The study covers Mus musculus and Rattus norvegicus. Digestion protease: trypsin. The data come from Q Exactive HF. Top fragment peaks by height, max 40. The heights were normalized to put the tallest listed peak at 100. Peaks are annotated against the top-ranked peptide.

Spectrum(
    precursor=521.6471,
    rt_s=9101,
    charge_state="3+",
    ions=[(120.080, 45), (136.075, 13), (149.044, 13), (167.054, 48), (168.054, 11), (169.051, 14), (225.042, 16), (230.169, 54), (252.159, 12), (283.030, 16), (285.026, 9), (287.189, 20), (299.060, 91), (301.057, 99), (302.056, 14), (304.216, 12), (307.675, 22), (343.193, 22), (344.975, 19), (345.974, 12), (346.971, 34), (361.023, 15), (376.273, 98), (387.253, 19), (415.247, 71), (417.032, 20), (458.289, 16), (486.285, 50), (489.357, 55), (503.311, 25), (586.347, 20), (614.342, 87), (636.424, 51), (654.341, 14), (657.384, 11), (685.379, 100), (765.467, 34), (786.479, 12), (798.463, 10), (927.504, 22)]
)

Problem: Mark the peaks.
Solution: {"376.273": "y1", "489.357": "y2", "636.424": "y3", "765.467": "y4", "287.189": "b1", "415.247": "b2", "486.285": "b3", "614.342": "b4", "685.379": "b5", "798.463": "b6", "927.504": "b7", "387.253": "a2", "458.289": "a3", "586.347": "a4", "657.384": "a5", "120.080": "imm. F", "230.169": "whole tag"}

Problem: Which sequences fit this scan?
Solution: [TMT6plex]-GQAQAIEFLK[TMT6plex]
Posterior probability: 0.99
Close rivals: none